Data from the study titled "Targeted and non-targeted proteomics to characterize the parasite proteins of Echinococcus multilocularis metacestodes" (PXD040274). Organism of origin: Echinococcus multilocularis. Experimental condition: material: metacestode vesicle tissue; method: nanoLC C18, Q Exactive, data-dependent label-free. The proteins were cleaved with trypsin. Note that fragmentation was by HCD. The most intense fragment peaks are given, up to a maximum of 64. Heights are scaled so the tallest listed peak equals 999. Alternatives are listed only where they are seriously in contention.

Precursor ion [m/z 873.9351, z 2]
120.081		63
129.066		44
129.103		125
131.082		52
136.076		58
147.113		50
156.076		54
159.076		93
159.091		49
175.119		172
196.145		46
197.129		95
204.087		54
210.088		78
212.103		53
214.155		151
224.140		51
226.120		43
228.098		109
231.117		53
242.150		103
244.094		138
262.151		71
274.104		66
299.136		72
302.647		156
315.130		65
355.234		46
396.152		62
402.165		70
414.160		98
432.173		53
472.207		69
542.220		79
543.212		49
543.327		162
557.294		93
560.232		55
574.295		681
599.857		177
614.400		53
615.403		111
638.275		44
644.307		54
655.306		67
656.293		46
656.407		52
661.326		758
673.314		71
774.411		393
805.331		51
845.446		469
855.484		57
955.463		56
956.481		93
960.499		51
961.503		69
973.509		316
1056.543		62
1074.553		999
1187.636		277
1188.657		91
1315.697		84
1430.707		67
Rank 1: GTSADQITQALSPTNSR [99%]
Mods: none; Elemental formula: C70H119N23O29; Precursor mass error: +0.7 ppm; Explained intensity: 70%; Protein match: Estrogen regulated protein EP45 (serpin3Emu, A0A068YBJ6); Residues: 81-97; Protein's organism: Echinococcus multilocularis; Precursor neutral mass: 1745.856 Da; Residues the ladder does not order: G1-T2, S3-D5, P13-N15
Assignments:
1074.55 → y10
661.33 → y6
574.30 → y5
845.45 → y8
774.41 → y7
973.51 → y9
1187.64 → y11
175.12 → y1
214.16 → int QI-CO
244.09 → int DQ
228.10 → b3-H2O
242.15 → int QI
414.16 → b5-H2O
159.08 → b2
956.48 → y9-NH3
1315.70 → y12
542.22 → b6-H2O
299.14 → b4-H2O
673.31 → b7
262.15 → y2
402.17 → int SADQ
655.31 → b7-H2O
274.10 → int SAD
315.13 → int ADQ
1056.54 → y10-H2O
560.23 → b6
432.17 → b5
131.08 → a2
656.29 → b7-NH3